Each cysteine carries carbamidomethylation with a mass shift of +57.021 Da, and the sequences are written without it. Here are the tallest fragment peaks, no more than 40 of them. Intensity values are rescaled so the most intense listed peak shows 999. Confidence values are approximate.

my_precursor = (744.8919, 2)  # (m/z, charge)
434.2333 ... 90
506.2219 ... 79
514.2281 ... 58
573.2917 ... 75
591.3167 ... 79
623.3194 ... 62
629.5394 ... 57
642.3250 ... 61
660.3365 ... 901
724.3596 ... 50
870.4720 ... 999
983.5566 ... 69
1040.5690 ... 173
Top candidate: AETFGIPIPEWTK [very likely]
Modifications: none; Chemical formula: C71H105N15O20; Monoisotopic mass: 1487.7660 Da; Cleavages seen: 5 of 12
Assigned peaks: y3 = 434.2333, b5 = 506.2219, int PEWT = 514.2281, int PIPEW = 623.3194, y5-H2O = 642.3250, y5 = 660.3365, int PIPEWT = 724.3596, y7 = 870.4720, y8 = 983.5566, y9 = 1040.5690

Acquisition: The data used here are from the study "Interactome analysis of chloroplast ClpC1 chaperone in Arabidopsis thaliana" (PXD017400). The sample originates from Arabidopsis thaliana. Sample conditions: material: rosette leaf, StrepTactin affinity eluate. The sample was digested using trypsin. The mass spectrometer used for acquisition was Q Exactive.